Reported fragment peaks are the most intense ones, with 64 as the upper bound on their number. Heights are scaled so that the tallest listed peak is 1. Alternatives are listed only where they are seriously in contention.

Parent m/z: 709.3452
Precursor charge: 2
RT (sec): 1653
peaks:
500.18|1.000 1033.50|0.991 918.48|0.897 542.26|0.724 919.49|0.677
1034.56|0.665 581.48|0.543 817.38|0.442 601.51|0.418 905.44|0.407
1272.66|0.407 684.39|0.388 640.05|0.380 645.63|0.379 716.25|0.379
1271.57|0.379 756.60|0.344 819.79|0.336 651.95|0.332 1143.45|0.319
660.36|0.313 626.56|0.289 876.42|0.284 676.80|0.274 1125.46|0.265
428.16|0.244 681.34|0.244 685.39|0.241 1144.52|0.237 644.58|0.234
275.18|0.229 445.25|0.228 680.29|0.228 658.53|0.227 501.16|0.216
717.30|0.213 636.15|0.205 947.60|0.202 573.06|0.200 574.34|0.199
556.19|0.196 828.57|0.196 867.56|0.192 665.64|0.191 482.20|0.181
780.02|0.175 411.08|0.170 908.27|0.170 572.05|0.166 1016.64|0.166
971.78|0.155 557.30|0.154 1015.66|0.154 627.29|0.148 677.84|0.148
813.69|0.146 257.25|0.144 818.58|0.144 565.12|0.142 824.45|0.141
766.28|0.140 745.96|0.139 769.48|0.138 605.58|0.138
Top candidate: C[Pyro-carbamidomethyl]LKDTDC[Carbamidomethyl]PGIKK
Match confidence: 75%
Not ruled out: none found
Observed mass: 1416.676 Da
Explained peaks:
y(2)-H2O or b(2) 257.25
y(2) 275.18
y(4) 445.25
b(4)-H2O 482.20
b(4) 500.18
b(4) iso1 501.16
y(5) 542.26
y(10)++ 581.48
b(6) 716.25
b(6) iso1 717.30
y(7) 817.38
y(7) iso1 818.58
b(7) 876.42
y(8) 918.48
y(8) iso1 919.49
y(9) 1033.50
y(9) iso1 1034.56
b(10)-H2O 1125.46
b(10) 1143.45
b(11) 1271.57

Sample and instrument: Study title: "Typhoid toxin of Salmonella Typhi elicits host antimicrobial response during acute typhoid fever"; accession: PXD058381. Taxon: Homo sapiens. Experimental condition: material: blood plasma, immunodepleted of 14 abundant proteins. enzyme=trypsin. Fragmentation was carried out by CID, with LTQ Orbitrap Elite as the instrument. Fragment tolerance: 0.5 m/z.